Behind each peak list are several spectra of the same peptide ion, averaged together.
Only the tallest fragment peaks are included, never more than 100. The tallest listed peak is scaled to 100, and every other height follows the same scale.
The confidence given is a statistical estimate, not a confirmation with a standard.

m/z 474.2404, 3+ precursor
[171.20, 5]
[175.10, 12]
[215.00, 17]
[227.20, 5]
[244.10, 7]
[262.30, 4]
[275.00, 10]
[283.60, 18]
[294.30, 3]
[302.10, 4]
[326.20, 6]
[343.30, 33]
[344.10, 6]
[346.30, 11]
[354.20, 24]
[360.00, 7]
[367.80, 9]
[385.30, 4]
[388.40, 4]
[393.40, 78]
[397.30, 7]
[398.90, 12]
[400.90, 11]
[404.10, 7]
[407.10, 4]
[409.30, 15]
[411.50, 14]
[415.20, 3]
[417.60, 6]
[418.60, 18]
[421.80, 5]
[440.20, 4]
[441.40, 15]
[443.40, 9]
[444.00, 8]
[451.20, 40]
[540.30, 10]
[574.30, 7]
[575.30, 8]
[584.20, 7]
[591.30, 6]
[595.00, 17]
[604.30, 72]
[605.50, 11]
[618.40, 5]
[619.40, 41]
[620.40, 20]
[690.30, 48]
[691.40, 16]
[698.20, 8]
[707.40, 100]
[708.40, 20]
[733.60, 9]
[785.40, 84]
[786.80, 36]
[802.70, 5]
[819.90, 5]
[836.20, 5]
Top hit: LTGALEEAANEFR
Est. probability: 99%
PTMs: none
Molecular formula: C61H97N17O22
Monoisotopic mass: 1419.6994 Da
Matched intensity: 46%
Backbone bonds with an ion: 8 of 12
Protein match: Phosphoenolpyruvate-dependent phosphotransferase system (ptsP, P37177)
Location: 212-224
Taxon: Escherichia coli
Order not shown by the fragments: L1-T2, L5-E6, A9-N10, E11-F12
Identified fragments:
| m/z | ion |
|---|---|
| 175.10 | y1 +R |
| 451.20 | y3 +EF |
| 707.40 | y6 +AAN |
| 354.20 | y6++ |
| 418.60 | y7++ +E |
| 575.30 | y10++ +ALE |
| 215.00 | b2 +LT |
| 343.30 | b4 +GA |
| 785.40 | b8 |
| 393.40 | b8++ |
| 595.00 | y11-H2O++ |
| 244.10 | a3 |
| 708.40 | y6 isotope |

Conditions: The sample originates from Escherichia coli. The fragments were produced by CID. Fragments were measured at unit resolution, so match them within 0.5 m/z.